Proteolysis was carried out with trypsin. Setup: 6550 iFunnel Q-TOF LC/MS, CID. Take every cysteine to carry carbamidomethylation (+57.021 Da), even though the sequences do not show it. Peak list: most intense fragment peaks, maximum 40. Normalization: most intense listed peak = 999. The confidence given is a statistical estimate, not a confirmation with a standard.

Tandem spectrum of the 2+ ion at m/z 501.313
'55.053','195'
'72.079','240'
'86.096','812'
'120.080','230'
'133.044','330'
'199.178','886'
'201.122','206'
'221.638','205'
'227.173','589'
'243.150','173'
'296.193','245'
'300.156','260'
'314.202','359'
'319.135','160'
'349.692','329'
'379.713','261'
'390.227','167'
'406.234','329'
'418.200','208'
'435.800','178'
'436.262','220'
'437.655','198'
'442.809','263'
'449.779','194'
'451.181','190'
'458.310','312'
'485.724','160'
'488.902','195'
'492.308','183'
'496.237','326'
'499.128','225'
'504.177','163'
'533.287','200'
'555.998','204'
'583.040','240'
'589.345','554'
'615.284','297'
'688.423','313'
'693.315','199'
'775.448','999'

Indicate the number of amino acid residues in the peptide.
Peptide length = 9 residues.

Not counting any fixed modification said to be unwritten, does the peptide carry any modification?
No reportable modification.

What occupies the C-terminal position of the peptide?
Arginine, R.

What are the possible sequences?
{"LLSVMAVIR": "probable"}

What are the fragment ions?
imm(V): 72.08
imm(L/I): 86.10
a2: 199.18
int. LS: 201.12
b2: 227.17
b3-H2O: 296.19
b3: 314.20
y7-NH3++: 379.71
y8-NH3++: 436.26
y4: 458.31
parent-H2O++: 492.31
y5: 589.35
y6: 688.42
y7: 775.45

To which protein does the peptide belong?
Protein ROOT HAIR DEFECTIVE 3 homolog (L484_005098, W9S4A8, Morus notabilis), residues 641 to 649.

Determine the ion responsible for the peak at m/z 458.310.
m/z 458.310 is y4: the last 4 residues (AVIR), charge 1+.

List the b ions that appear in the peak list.
b2 and b3.

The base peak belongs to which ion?
m/z 775.448 is due to y7, that is, the last 7 residues (SVMAVIR), charge 1+.